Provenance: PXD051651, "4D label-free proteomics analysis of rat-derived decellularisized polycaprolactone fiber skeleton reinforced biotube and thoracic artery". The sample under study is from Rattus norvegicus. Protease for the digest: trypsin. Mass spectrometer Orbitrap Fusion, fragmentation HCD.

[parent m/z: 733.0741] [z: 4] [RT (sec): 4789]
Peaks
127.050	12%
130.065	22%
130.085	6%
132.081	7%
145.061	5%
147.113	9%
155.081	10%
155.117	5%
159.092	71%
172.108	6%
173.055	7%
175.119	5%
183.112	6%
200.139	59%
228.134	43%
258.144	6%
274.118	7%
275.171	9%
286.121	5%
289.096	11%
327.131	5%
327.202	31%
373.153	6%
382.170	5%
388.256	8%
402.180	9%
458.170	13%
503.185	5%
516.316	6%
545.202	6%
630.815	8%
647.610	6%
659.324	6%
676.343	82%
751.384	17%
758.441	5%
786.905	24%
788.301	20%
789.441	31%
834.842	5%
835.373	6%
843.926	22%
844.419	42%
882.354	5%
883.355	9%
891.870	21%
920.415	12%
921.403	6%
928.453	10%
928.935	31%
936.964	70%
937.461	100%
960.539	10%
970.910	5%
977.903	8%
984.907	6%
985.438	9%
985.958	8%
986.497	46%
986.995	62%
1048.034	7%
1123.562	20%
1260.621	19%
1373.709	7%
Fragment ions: y1 +K 147.113, y2 +Q 275.171, y3 +I 388.256, y4 +Q 516.316, y5 +C(+57.02) 676.343, y14++ 928.935, b2 +GD 173.055, b4 +PG 327.131, b5 +M 458.170, b6 +S 545.202, b17++ 977.903, y1-NH3 130.085, y2-NH3 258.144, y5-NH3 659.324, y14-NH3++ 920.415, a2 145.061, internal PGM 286.121, internal PGMS 373.153, internal IC(+57.02)Q 402.180, internal SWND 503.185, imm(W) 159.092
Candidates:
1) GDPGMSWNDINC(+57.02)EHLNNWIC(+57.02)QIQK (confident, 99%)
Modified residues: carbamidomethylation on C12 and carbamidomethylation on C20
Chemical formula: C124H185N37O40S3
Precursor error: -2.3 ppm
Intensity explained: 27%
Protein's organism: Rattus norvegicus
Precursor neutral mass: 2928.267 Da
Order not shown by the fragments: G1-D2, P3-G4, W7-I10, N11-N17, W18-I19
Probable second peptide in the scan: NLVWNAGALHYSDEVEIIR (3+, m/z 733.71): y1 175.119, b2 228.134, b3 327.202, y6 758.441, y9 1123.562, y10 1260.621, y11 1373.709